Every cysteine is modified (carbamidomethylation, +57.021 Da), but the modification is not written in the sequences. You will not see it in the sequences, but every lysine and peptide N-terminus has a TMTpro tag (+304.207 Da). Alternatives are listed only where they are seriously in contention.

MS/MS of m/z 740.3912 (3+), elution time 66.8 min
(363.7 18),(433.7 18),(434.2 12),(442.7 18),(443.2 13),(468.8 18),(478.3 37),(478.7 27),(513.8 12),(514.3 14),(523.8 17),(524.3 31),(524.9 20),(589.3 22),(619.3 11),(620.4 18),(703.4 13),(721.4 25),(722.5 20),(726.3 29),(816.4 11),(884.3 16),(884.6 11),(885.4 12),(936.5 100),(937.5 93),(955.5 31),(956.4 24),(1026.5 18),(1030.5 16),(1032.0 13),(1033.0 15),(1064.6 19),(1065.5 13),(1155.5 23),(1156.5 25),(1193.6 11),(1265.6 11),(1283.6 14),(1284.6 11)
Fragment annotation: y5 = 589.3; y6 = 726.3; y6 2+ = 363.7; y8 = 936.5; y8 2+ = 468.8; y9 = 1064.6; y10 = 1193.6; b3 = 620.4; b4 = 721.4; b5 = 884.3; b5 2+ = 442.7; b6 = 955.5; b6 2+ = 478.3; b7 = 1026.5; b8 = 1155.5; b9 = 1283.6; b12 2+ = 816.4; y4-NH3 = 443.2; y9-H2O 2+ = 523.8; b4-H2O = 703.4; b9-H2O = 1265.6; b6 isotope = 956.4; y9 isotope = 1065.5; b9 isotope = 1284.6
Putative peptide: VTDTYAAEQPIHELTAR
Confidence: almost certain
Matched intensity: 60% | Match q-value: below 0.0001 | Organism: Streptomyces formicae | Neutral mass: 2218.152 Da | Order taken from the database: V1-D3, P10-I11, E13-R17

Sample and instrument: The analysed material came from Streptomyces formicae. Digestion of the proteins employed trypsin. The instrument was Orbitrap Eclipse, and the fragmentation method was CID. Fragment tolerance: 0.5 m/z.